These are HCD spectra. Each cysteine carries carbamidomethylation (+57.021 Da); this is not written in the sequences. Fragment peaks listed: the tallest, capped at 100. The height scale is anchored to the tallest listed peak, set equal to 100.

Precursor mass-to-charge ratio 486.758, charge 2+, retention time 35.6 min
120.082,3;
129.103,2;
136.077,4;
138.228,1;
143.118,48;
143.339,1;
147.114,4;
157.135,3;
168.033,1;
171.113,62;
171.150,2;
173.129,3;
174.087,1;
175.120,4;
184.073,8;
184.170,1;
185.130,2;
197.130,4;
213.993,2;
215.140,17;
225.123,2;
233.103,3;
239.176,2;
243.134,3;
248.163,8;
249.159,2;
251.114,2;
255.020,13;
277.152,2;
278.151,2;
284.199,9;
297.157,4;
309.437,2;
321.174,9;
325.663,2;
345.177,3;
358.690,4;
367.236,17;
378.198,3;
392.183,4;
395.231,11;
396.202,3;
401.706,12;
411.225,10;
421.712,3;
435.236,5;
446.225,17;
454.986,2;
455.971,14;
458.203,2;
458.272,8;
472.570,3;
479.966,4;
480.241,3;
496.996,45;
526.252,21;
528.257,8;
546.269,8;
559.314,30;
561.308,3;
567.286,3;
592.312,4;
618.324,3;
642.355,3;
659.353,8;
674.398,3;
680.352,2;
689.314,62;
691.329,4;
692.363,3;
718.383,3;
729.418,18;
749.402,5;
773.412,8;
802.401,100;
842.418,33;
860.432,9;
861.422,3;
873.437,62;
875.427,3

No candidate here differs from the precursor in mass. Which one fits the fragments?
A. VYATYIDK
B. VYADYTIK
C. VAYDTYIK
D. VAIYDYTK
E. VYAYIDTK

VAIYDYTK, candidate D.

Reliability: almost certain
Fragment annotation:
129.103,y_1-H2O
136.077,Imm-Y
143.118,a_2
147.114,y_1
157.135,internal-AI-CO
171.113,b_2
185.130,internal-AI
248.163,y_2
284.199,b_3
392.183,internal-IYD
401.706,y_6 2+
411.225,y_3
526.252,y_4
689.314,y_5
802.401,y_6
873.437,y_7